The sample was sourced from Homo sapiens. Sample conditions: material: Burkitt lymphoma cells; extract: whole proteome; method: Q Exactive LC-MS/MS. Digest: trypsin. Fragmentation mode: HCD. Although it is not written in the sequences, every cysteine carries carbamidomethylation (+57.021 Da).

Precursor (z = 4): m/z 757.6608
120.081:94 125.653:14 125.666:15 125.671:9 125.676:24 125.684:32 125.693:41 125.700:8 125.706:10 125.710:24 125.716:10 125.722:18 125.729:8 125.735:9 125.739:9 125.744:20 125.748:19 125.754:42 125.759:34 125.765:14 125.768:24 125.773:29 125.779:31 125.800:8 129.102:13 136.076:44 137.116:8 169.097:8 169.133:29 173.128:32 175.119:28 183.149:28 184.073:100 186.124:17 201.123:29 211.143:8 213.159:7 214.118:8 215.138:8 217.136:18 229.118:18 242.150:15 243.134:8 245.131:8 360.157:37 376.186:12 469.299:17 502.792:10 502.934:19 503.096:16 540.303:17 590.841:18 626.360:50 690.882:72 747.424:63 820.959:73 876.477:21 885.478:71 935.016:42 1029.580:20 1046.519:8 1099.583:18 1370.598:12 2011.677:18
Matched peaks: {"y1": 175.12, "y8++": 469.30, "y10++": 590.84, "y11++": 626.36, "y12++": 690.88, "y13++": 747.42, "y14++": 820.96, "y15++": 885.48, "y16++": 935.02, "y19++": 1099.58, "b2": 245.13, "b3": 360.16, "b9": 1046.52, "y3-H2O++": 186.12, "y15-H2O++": 876.48, "a2": 217.14, "internal LS-CO": 173.13, "internal PL-CO": 183.15, "internal LS": 201.12, "internal PL": 211.14, "internal LV": 213.16, "internal TL": 215.14, "internal DL": 229.12, "internal EL": 243.13, "internal DLF": 376.19, "internal PLSEL": 540.30, "imm. F": 120.08}
What it could be:
#1 LMDLFPLSELVEFLEANEVPRPVTLR 99%
Chemical formula: C139H223N33O40S | Monoisotopic mass: 3026.6151 Da | Error: -0.3 ppm | Matched intensity: 52% | Bonds covered: 13 of 25 | From protein: 28S rRNA (cytosine(4447)-C(5))-methyltransferase (NOP2, P46087) | Species: Homo sapiens | Neutral mass: 3026.614 Da